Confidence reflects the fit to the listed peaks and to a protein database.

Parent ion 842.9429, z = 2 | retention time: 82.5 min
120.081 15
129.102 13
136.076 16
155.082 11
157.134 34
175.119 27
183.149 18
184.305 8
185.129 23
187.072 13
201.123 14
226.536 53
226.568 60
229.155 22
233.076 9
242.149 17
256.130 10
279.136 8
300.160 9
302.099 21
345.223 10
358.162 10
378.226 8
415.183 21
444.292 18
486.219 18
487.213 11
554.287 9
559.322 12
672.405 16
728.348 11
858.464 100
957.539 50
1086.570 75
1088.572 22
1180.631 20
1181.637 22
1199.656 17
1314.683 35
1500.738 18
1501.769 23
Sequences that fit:
- ALGEDIEVGELDVVAR [99%]
PTMs: none
Formula: C72H121N19O27
Calculated monoisotopic mass: 1683.8679 Da
Explained intensity: 61%
Bond coverage: 12 of 15
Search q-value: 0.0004
Protein: Probable 2,3-bisphosphoglycerate-independent phosphoglycerate mutase (apgM, A0ABX5QQ66)
Position in protein: 95-110
Termini: one end was not made by the enzyme
Order not shown by the fragments: A1-L2, G9-E10, V14-A15
Explained peaks: 175.119 y1 | 345.223 y3 | 444.292 y4 | 559.322 y5 | 672.405 y6 | 858.464 y8 | 957.539 y9 | 1086.570 y10 | 1199.656 y11 | 1314.683 y12 | 1500.738 y14 | 185.129 b2 | 242.149 b3 | 486.219 b5 | 728.348 b7 | 1181.637 y11-H2O | 157.134 a2 | 187.072 GE internal | 302.099 GED internal | 358.162 EDI internal | 415.183 LGED internal

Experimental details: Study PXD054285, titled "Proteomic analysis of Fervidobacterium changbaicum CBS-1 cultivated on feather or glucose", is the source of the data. Biological source: Fervidobacterium changbaicum. The sample: strain: CBS-1; genome: CP026721. The protein sample was treated with trypsin for digestion. Measured on Orbitrap Exploris 480.